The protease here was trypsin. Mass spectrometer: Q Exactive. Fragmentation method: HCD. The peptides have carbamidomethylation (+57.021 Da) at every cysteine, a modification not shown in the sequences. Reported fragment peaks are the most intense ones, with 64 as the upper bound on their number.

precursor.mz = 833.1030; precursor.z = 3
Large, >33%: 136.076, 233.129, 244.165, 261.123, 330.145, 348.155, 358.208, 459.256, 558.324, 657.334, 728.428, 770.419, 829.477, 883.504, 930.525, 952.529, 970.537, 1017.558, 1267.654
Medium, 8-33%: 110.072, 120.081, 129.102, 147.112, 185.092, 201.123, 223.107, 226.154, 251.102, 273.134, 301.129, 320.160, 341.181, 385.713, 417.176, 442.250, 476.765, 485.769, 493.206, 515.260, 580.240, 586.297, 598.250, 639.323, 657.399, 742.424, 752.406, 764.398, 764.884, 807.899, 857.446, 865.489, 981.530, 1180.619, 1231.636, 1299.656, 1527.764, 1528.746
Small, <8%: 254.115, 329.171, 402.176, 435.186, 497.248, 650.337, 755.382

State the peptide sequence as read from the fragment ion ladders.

The precursor at m/z 833.1030 with charge 3+ has a neutral mass of 2496.287 Da.

y series from the C-terminal end, starting value H2O + H+ (19.018):
y1 147.112: +128.094 = K
y2 244.165: +97.053 = P
y3 358.208: +114.043 = N
y4 459.256: +101.048 = T
y5 558.324: +99.068 = V
y7 728.428: +170.104 = a mass that would fit A + V, or G + L/I
y8 829.477: +101.049 = T
y9 930.525: +101.048 = T
y10 1017.558: +87.033 = S
y11 1180.619: +163.061 = Y
y12 1267.654: +87.035 = S
y14 1527.764: +260.110 = a mass that would fit L/I + M(+15.99), or P + Y
From the last y ion to the whole peptide (MH+): 969.53 = an open gap

b series, read from the N-terminus, beginning at a proton (1.007):
b2 301.129: +300.122 = a mass that would fit H + Y, or N + W
b3 402.176: +101.047 = T
b4 515.260: +113.084 = L/I
b5 586.297: +71.037 = A
b6 657.334: +71.037 = A
b7 770.419: +113.085 = L/I
b8 883.504: +113.085 = L/I
b9 970.537: +87.033 = S

Putting the steps together: <300.122>TLAALLS<260.110>SYSTT<170.104>VTNPK. This is not a full sequence. L is written for L/I.

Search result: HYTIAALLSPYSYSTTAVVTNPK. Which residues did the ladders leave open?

The gap of 300.122 is HY, calculated 300.122.
The gap of 260.110 is PY, calculated 260.116.
The gap of 170.104 is AV, calculated 170.106.
Peptide mass: 2496.290 Da (calculated).

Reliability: 99%
Identified fragments: Imm-H 110.072, y(1)-H2O 129.102, Imm-Y 136.076, y(1) 147.112, internal-SP 185.092, internal-LS 201.123, internal-YS-CO 223.107, y(2)-H2O 226.154, internal-PY-CO 233.129, y(2) 244.165, internal-YS 251.102, internal-PY 261.123, a(2) 273.134, b(2) 301.129, b(6)^2 329.171, internal-SPY-H2O 330.145, y(3)-NH3 341.181, internal-SPY 348.155, y(3) 358.208, b(7)^2 385.713, b(3) 402.176, internal-SPYS 435.186, b(8)^2 442.250, y(4) 459.256, b(9)-H2O^2 476.765, b(9)^2 485.769, b(4)-H2O 497.248, b(4) 515.260, y(5) 558.324, b(5) 586.297, internal-PYSYS 598.250, b(6)-H2O 639.323, b(12)-H2O^2 650.337, b(6) 657.334, y(7) 728.428, a(7) 742.424, b(7)-H2O 752.406, y(14)-H2O^2 755.382, b(7) 770.419, y(15)^2 807.899, y(8) 829.477, b(8)-H2O 865.489, b(8) 883.504, y(9) 930.525, b(9)-H2O 952.529, b(9) 970.537, y(10) 1017.558, y(11) 1180.619, y(12) 1267.654, y(14) 1527.764